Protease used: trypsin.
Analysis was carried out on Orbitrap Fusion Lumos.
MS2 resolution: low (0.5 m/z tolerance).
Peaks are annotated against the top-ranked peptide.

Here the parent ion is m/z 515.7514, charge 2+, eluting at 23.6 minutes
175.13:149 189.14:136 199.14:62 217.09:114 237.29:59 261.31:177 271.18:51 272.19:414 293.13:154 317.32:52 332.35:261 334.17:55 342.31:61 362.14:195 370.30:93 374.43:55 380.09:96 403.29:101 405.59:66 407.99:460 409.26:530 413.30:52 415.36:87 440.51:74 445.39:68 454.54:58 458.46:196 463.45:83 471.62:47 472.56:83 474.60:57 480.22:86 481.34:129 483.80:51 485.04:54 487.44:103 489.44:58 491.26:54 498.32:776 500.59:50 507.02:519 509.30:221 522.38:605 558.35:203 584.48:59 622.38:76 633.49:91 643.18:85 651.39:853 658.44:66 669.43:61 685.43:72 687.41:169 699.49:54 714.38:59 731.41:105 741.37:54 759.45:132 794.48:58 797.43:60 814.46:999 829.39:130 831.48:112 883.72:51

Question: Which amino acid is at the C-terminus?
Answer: R, that is, arginine.

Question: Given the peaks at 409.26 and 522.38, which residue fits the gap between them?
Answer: The distance between the peaks is 113.12, which fits the residue mass of leucine or isoleucine (L/I), 113.08.

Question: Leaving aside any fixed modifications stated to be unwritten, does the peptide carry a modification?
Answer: No.

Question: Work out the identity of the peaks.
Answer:
mz,ion
175.13,y1 +R
272.19,y2 +P
409.26,y3 +H
522.38,y4 +L
651.39,y5 +E
814.46,y6 +Y
407.99,y6^2
458.46,y7^2 +T
217.09,b2 +DT
380.09,b3 +Y
509.30,b4 +E
622.38,b5 +L
759.45,b6 +H
797.43,y6-NH3
199.14,b2-H2O
362.14,b3-H2O
491.26,b4-H2O
741.37,b6-H2O
189.14,a2
731.41,a6
507.02,prec-H2O^2

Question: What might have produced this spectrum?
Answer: DTYELHPR
Posterior probability: 99%

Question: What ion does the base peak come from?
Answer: The peak at m/z 814.46 is y6: the last 6 residues (YELHPR), charge 1+.

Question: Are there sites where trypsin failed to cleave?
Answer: No, none.

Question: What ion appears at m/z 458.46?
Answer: The ion at m/z 458.46 is y7^2, corresponding to the last 7 residues (TYELHPR), charge 2+.

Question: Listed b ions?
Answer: b2, b3, b4, b5 and b6.